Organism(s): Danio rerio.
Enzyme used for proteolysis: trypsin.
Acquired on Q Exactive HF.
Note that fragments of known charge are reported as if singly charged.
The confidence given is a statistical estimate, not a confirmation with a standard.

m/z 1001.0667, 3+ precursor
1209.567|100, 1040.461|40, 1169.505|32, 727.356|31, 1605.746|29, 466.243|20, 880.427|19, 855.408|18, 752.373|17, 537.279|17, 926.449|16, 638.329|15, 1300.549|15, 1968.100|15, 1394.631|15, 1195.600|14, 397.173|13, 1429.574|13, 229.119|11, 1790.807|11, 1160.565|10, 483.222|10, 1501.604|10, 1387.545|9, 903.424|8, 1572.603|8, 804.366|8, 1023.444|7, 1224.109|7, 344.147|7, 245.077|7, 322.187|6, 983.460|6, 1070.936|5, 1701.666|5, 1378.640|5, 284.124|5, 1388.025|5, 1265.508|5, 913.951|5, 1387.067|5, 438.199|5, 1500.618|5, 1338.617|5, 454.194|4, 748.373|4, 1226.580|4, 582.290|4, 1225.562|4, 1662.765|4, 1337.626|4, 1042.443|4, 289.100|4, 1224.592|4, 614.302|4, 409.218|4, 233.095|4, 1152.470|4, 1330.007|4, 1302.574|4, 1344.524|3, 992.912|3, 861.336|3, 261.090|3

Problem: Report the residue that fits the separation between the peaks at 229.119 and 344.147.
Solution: The interval measures 115.028 and matches aspartate (D), residue mass 115.027.

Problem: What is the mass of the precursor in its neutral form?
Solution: Mass (neutral) 3000.178 Da, computed as (m/z − 1.00728) × 3.

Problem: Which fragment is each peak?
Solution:
- 322.187: y2 +FR
- 409.218: y3 +S
- 466.243: y4 +G
- 537.279: y5 +A
- 638.329: y6 +T
- 752.373: y7 +N
- 880.427: y8 +Q
- 1040.461: y9 +C[Carbamidomethyl]
- 1169.505: y10 +E
- 1300.549: y11 +M
- 1429.574: y12 +E
- 1500.618: y13 +A
- 1042.443: y18++
- 1070.936: y19++ +G
- 229.119: b2 +DI
- 344.147: b3 +D
- 861.336: b7
- 1572.603: b14
- 1701.666: b15 +E
- 1023.444: y9-NH3
- 1152.470: y10-NH3

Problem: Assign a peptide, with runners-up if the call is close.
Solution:
1. DIDEC[Carbamidomethyl]DLGTHNC[Carbamidomethyl]AAEMEC[Carbamidomethyl]QNTAGSFR: almost certain, 99%

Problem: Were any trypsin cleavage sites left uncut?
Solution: Missed cleavages: none.